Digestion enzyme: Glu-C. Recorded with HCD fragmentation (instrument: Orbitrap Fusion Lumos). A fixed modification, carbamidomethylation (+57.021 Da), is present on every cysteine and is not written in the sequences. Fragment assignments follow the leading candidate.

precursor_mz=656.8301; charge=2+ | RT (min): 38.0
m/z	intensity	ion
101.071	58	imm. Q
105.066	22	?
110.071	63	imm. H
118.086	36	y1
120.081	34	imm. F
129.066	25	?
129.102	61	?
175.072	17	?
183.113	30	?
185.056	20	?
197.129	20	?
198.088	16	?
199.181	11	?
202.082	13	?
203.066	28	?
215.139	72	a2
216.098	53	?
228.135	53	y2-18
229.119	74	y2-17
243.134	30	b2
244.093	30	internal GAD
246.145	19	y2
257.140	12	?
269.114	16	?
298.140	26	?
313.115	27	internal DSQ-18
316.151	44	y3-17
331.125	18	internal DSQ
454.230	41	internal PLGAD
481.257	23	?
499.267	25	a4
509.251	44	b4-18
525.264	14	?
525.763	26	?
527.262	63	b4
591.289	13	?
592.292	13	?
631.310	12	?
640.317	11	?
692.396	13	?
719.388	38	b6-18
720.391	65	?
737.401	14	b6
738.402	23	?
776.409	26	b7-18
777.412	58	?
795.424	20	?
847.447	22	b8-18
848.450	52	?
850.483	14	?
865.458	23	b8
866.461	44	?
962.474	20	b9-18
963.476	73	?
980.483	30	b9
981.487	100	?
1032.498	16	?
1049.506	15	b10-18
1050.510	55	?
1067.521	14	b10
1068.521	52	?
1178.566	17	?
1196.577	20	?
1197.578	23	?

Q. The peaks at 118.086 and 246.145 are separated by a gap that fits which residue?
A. It works out to 128.059, which fits glutamine (Q) (residue mass 128.059).

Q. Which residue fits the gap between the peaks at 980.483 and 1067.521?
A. It works out to 87.038, which fits serine (S) (residue mass 87.032).

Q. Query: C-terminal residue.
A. Valine, i.e. V.

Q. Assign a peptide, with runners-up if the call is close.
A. ELFHPLGADSQV
Certainty: 99%
Other candidates: none close

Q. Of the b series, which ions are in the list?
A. b2, b4, b6, b8, b9 and b10.

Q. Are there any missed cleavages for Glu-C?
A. The sequence shows 1: after E1.